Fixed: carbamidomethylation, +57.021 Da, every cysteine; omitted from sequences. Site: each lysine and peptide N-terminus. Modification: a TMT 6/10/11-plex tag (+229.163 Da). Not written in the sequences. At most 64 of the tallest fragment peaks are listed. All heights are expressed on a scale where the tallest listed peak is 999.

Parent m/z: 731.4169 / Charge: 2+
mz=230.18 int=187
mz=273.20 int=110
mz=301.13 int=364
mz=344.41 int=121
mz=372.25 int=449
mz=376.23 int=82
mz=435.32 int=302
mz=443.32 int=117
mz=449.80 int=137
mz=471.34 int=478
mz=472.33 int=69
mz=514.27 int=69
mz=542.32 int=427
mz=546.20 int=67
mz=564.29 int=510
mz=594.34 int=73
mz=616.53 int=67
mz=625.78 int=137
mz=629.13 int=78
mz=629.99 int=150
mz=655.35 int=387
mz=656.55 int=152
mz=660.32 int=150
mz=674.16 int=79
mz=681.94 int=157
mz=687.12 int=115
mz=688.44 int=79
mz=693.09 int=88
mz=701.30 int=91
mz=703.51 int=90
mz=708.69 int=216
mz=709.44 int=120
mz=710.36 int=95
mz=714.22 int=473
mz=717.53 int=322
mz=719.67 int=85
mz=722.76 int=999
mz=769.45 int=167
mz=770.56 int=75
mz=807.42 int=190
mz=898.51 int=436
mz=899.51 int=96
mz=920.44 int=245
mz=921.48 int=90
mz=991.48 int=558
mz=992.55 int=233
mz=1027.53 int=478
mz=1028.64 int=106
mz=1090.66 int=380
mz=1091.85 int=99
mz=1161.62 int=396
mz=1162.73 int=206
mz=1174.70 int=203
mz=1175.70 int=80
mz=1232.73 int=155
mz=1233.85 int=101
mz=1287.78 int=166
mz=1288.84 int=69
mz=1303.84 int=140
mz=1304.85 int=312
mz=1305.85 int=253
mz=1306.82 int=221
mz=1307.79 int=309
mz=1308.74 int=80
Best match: AAVALNEEFLR, 0.99
Theoretical neutral mass: 1460.8190 Da
Error: +0.2 ppm
Bonds covered: 10 of 10
Measured neutral mass: 1460.819 Da
Stretches of unproven order: none
Annotation: 722.76 = precursor-H2O(2+), 991.48 = y8, 564.29 = y4, 471.34 = b3, 1027.53 = b8, 372.25 = b2, 898.51 = b7, 542.32 = b4, 1161.62 = y10, 655.35 = b5, 1090.66 = y9, 301.13 = b1, 435.32 = y3, 920.44 = y7, 992.55 = y8 iso1, 1162.73 = y10 iso1, 1174.70 = b9, 807.42 = y6, 769.45 = b6, 1287.78 = b10, 656.55 = b5 iso1, 443.32 = a3, 273.20 = a1, 1028.64 = b8 iso1, 1091.85 = y9 iso1, 899.51 = b7 iso1, 921.48 = y7 iso1, 1175.70 = b9 iso1, 770.56 = b6 iso1, 1288.84 = b10 iso1, 472.33 = b3 iso1, 514.27 = a4, 546.20 = y4-H2O

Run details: The sample material stems from Homo sapiens. Digestion was done with trypsin. The spectra were recorded with CID fragmentation. Fragment tolerance: 0.5 m/z.